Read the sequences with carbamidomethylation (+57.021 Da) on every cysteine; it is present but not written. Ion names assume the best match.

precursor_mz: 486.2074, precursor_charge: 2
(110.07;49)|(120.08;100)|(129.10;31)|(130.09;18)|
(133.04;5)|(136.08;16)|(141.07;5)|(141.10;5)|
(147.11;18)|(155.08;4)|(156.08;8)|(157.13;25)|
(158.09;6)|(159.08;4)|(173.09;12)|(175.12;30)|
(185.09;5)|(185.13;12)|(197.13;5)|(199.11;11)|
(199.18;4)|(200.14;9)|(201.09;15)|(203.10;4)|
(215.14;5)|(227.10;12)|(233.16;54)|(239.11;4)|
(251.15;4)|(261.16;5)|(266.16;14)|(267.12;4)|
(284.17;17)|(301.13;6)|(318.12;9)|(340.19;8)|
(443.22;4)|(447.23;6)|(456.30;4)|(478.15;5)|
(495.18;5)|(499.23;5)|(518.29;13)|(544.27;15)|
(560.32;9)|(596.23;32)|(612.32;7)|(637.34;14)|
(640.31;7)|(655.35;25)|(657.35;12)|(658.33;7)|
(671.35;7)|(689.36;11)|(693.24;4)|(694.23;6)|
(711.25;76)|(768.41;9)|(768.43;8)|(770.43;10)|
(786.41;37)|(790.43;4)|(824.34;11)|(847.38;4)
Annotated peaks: 120.08 imm. F | 133.04 imm. C(cam) | 158.09 y1-NH3 | 175.12 y1 | 233.16 a2 | 261.16 b2 | 318.12 y2-NH3 | 478.15 y3-NH3 | 495.18 y3 | 596.23 y4 | 693.24 y5-H2O | 711.25 y5 | 824.34 y6
Proposed sequence: FIDTCCR
Chance of being right: 0.99
Runners-up: -
Mods: only the fixed ones
Formula: C39H62N12O13S2
Intensity explained: 38%
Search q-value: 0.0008
Precursor neutral mass: 970.400 Da

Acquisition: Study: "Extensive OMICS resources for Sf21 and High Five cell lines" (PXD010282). The study's record names Spodoptera frugiperda and Trichoplusia ni. Recorded for this sample: strain: Sf21; material: cells; extract: tryptic peptides, high pH reversed-phase prefractionated; method: MaxQuant Andromeda peak list, HCD FTMS. Protease: trypsin. Fragment m/z values are singly charged equivalents where a charge could be assigned, and as recorded otherwise.